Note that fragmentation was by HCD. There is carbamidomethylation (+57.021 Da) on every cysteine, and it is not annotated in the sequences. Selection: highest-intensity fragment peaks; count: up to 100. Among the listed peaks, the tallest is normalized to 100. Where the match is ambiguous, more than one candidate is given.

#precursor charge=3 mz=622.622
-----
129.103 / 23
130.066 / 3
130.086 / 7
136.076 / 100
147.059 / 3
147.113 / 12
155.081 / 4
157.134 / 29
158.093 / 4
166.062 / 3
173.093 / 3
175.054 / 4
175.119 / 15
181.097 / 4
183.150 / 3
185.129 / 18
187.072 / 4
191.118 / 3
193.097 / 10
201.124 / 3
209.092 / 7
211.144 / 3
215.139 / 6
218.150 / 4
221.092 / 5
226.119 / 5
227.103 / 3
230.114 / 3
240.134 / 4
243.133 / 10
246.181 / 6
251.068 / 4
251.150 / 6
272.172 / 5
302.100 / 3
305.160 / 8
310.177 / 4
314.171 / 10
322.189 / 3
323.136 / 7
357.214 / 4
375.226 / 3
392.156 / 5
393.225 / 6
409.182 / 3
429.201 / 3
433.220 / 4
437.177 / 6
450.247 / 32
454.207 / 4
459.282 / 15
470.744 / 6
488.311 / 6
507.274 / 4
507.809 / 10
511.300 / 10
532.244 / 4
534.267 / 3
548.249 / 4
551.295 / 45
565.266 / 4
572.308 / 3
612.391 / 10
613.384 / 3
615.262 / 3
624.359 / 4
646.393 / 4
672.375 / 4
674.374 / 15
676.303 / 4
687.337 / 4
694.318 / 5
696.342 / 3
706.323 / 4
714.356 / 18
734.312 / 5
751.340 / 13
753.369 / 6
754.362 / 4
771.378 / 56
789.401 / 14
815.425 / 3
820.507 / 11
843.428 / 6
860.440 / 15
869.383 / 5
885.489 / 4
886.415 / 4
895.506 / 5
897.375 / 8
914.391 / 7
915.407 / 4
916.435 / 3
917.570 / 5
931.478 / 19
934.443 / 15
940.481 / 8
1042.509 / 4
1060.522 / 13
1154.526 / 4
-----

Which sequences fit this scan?
EPNNKEGYYGYTGAFR (very high, 99%)

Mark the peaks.
imm(Y) 136.076; y7 771.378; y5 551.295; y4 450.247; y6 714.356; y8 934.443; y1 175.119; b7-18 751.340; GY-28 internal 193.097; y2-17 305.160; b3-18 323.136; b2-18 209.092; y7-18 753.369; b4-18 437.177; y3 393.225; b6-18 694.318; GY internal 221.092; y1-17 158.093; y10 1154.526; y4-17 433.220; EG internal 187.072; TGA internal 230.114; y6-18 696.342; y2 322.189; b2 227.103; y8-18 916.435; y5-17 534.267

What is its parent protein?
Serotransferrin (TF, P02787), residues 526 to 541.